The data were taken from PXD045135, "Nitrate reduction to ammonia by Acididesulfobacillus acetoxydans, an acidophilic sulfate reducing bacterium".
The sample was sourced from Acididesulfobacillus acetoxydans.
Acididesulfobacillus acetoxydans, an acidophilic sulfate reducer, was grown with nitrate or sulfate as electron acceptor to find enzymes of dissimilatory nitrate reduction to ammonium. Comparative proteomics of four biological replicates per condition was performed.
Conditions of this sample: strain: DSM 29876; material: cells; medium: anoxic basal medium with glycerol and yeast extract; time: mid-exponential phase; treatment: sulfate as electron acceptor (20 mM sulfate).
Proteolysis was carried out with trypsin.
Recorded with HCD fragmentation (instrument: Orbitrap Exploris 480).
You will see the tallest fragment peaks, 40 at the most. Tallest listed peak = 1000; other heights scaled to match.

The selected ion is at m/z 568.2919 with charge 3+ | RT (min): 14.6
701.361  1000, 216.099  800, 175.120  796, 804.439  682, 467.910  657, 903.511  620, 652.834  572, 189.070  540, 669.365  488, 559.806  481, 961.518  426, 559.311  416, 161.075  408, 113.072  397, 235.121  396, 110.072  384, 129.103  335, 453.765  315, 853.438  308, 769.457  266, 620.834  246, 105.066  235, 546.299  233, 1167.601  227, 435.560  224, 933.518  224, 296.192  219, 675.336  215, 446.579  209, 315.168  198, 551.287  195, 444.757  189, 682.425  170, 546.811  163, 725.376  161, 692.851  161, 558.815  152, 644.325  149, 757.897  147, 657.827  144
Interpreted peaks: 725.376 is y5, 853.438 is y7, 1167.601 is y10, 652.834 is y11^2+, 701.361 is y12^2+, 467.910 is y12^3+, 757.897 is y13^2+, 189.070 is b2, 129.103 is y1-18, 620.834 is y11-64^2+, 644.325 is y11-17^2+, 669.365 is y12-64^2+, 692.851 is y12-17^2+, 161.075 is a2, 315.168 is internal-NSL, 110.072 is Imm-H
Proposed peptide: GMLPHNSLGAQM(ox)FRK (90%)
Mods: oxidation on M12; Intensity explained: 42%; Bonds covered: 6 of 14; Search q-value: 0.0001; Observed mass: 1701.854 Da